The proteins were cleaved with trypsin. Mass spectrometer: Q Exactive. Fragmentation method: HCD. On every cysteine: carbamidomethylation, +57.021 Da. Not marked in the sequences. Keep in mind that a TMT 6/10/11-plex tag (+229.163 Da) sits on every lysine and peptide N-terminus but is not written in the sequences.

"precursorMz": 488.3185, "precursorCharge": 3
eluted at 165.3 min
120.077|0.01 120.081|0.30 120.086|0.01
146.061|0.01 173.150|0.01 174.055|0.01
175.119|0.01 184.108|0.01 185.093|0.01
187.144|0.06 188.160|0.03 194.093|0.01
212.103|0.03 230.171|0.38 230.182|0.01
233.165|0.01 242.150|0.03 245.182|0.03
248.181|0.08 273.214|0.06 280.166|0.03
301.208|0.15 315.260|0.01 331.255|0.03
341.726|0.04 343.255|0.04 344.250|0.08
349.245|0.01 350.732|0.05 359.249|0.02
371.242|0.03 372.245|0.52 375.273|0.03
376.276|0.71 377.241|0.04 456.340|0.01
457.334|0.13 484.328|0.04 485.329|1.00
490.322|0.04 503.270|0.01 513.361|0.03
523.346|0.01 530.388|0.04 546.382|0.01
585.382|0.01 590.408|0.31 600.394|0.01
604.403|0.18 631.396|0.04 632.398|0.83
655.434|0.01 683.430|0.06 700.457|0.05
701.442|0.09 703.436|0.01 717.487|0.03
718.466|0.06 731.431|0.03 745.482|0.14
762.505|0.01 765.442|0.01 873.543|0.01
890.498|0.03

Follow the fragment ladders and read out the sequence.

A neutral mass of 1461.934 Da follows from the precursor at m/z 488.3185 with charge 3+.

y ions: C-terminus first, starting mass water plus a proton (19.018):
y1 376.276: +357.258 = K(+229.16)
y3 590.408: +214.132 = a gap that could be L/I + T
y4 718.466: +128.058 = Q
What is left from the last y ion to MH+: 744.47 = a gap, left open

b series from the N-terminal end, starting value H+ (1.007):
b1 301.208: +300.201 = A with the terminal +229.16
b2 372.245: +71.037 = A
b3 485.329: +113.084 = L/I
b4 632.398: +147.069 = F
b5 745.482: +113.084 = L/I
b6 873.543: +128.061 = Q
Spacing between the final b ion and MH+ minus water: 571.39 = a gap, left open

That gives AALFLQ(214.132 Da)K; these steps do not settle the rest. L is written for L/I.

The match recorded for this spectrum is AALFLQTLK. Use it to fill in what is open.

The gap of 214.132 is TL, calculated 214.132.
The whole peptide comes to 1461.932 Da, against 1461.934 measured.

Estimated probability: 0.99
Fragment annotation: 376.276 (y1 +K), 245.182 (y2^2+ +L), 590.408 (y3 +T), 718.466 (y4 +Q), 301.208 (b1 +A), 372.245 (b2 +A), 485.329 (b3 +L), 632.398 (b4 +F), 745.482 (b5 +L), 873.543 (b6 +Q), 359.249 (y1-NH3), 700.457 (y4-H2O), 701.442 (y4-NH3), 350.732 (y4-H2O^2+), 273.214 (a1), 344.250 (a2), 457.334 (a3), 604.403 (a4), 717.487 (a5), 242.150 (int. LQ), 120.081 (imm(F)), 230.171 (tag ion)